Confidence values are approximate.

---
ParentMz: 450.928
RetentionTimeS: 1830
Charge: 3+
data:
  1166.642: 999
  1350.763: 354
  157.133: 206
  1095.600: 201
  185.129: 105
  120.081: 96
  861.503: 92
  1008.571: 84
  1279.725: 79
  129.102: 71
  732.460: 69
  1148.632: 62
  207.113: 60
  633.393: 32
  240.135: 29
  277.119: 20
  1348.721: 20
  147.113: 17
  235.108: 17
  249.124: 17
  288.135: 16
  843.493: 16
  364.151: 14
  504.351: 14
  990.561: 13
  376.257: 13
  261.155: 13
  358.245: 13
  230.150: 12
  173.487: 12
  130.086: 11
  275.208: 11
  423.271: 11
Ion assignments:
mz,ion
147.113,y1
275.208,y2
376.257,y3
504.351,y4
633.393,y5
732.460,y6
861.503,y7
1008.571,y8
1095.600,y9
1166.642,y10
1279.725,y11
185.129,b2
129.102,y1-H2O
130.086,y1-NH3
358.245,y3-H2O
843.493,y7-H2O
990.561,y8-H2O
1148.632,y10-H2O
157.133,a2
1350.763,precursor
207.113,internal-SF-CO
230.150,internal-KT
235.108,internal-SF
249.124,internal-FE-CO
277.119,internal-FE
364.151,internal-SFE
120.081,imm. F
Potential peptides:
#1 ALASFEVEKTKK - almost certain
Calculated monoisotopic mass: 1349.7555 Da
Explained intensity: 96%
Protein match: Protein LZIC (LZIC, Q8WZA0)
Measured neutral mass: 1349.762 Da
Stretches of unproven order: none

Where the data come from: Source organism: Homo sapiens. Sample conditions: run type: fraction series; strain: SK-N-MC expressing HLA-A*02:01; material: cells; health: Ewing sarcoma; treatment: untreated; extract: HLA class I peptides (bb7.2 immunoprecipitation); fraction: 5. Was there a digestion step? No, the peptides were measured without protease treatment. The mass spectrometer was Orbitrap Fusion.